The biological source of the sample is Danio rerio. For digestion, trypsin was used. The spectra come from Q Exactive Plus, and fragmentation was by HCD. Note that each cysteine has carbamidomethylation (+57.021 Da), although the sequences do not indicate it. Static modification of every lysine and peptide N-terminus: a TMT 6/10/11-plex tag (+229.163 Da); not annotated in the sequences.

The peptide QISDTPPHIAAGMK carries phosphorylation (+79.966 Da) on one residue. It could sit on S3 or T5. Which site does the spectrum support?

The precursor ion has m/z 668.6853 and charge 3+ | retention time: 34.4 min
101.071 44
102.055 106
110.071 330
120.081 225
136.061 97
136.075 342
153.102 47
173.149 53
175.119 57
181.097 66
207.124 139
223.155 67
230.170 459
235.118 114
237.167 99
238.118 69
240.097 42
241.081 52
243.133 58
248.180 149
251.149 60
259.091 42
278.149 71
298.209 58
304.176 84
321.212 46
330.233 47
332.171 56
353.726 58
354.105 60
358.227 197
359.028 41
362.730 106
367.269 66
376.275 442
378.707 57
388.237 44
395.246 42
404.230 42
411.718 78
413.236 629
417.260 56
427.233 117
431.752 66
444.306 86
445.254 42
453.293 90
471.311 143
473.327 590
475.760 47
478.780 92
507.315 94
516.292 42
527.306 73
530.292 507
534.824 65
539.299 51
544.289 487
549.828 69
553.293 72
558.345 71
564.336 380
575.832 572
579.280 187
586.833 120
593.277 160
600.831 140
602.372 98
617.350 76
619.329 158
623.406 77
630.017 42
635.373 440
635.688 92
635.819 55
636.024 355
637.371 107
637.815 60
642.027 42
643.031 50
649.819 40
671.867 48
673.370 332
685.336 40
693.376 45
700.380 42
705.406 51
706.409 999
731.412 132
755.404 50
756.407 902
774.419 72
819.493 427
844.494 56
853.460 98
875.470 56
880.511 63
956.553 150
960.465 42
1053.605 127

b3 at 558.345 and b4 at 673.370 will fit T5 but will not fit S3. It sits on T5: QISDT[Phospho]PPHIAAGMK.

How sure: very high
Peak labels: 101.07 [immonium Q] | 110.07 [immonium H] | 207.12 [PH-CO internal] | 223.16 [HI-CO internal] | 230.17 [whole tag] | 235.12 [PH internal] | 251.15 [HI internal] | 330.23 [a1] | 332.17 [PPH internal] | 358.23 [b1] | 376.28 [y1] | 445.25 [PPHI internal] | 471.31 [b2] | 478.78 [y7++] | 507.32 [y2] | 516.29 [PPHIA internal] | 527.31 [y8++] | 544.29 [b8-H3PO4++] | 558.35 [b3] | 564.34 [y3] | 575.83 [y9++] | 593.28 [b8++] | 600.83 [b9-H3PO4++] | 617.35 [y10-H3PO4++] | 635.37 [y4] | 636.02 [p-H3PO4+++] | 649.82 [b9++] | 671.87 [b11-H3PO4++] | 673.37 [b4] | 685.34 [b10++] | 700.38 [b12-H3PO4++] | 706.41 [y5] | 756.41 [b5-H3PO4] | 819.49 [y6] | 853.46 [b6-H3PO4] | 956.55 [y7] | 1053.61 [y8]